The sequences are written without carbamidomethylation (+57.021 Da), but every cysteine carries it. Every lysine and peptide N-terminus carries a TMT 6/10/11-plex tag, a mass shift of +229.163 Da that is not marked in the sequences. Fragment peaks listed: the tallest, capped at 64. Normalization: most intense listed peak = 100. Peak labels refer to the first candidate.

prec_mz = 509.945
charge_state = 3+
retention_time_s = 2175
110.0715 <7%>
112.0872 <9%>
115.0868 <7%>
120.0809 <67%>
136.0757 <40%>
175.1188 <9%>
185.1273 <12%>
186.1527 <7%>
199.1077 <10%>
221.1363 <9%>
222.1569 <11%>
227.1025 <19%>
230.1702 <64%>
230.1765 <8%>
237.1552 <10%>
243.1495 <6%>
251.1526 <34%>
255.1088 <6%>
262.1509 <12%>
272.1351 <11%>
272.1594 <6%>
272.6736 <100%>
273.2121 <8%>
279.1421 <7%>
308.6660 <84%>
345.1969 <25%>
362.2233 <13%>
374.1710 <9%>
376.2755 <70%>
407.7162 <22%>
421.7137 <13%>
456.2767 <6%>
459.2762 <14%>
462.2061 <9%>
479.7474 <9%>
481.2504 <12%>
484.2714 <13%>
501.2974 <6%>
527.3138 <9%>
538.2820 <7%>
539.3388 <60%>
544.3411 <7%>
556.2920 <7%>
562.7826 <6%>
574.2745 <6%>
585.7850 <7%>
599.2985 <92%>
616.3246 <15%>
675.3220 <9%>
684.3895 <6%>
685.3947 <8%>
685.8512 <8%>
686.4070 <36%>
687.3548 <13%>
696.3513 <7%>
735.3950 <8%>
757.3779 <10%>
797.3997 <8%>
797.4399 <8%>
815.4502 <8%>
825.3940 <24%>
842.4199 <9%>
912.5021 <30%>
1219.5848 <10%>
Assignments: 376.2755 = y(1) +K, 539.3388 = y(2) +Y, 686.4070 = y(3) +F, 815.4502 = y(4) +E, 912.5021 = y(5) +P, 345.1969 = b(1) +D, 501.2974 = b(2) +R, 251.1526 = b(2)^2+, 616.3246 = b(3) +D, 308.6660 = b(3)^2+, 842.4199 = b(5) +PE, 421.7137 = b(5)^2+, 797.4399 = y(4)-H2O, 484.2714 = b(2)-NH3, 599.2985 = b(3)-NH3, 696.3513 = b(4)-NH3, 825.3940 = b(5)-NH3, 199.1077 = internal-PE-CO, 227.1025 = internal-PE, 272.1351 = internal-RD, 374.1710 = internal-PEF, 112.0872 = imm R-NH3, 120.0809 = imm F, 136.0757 = imm Y, 230.1702 = intact tag
Possible sequences:
  DRDPEFYK (confidence 0.99)
Modifications: only the fixed ones; Chemical formula: C64[13C]8H108N14[15N]2O20; Source protein: Nucleolar complex protein 2 homolog (NOC2L, Q9Y3T9); Organism: Homo sapiens; Measured neutral mass: 1526.813 Da; Stretches of unproven order: none

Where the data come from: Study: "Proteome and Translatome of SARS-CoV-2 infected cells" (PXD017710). Species of origin: Homo sapiens. Sample conditions: run type: fraction series; material: cells; fraction: 2. Peptides were generated by digestion with trypsin. Mass spectrometer: Q Exactive HF. Fragmentation method: HCD.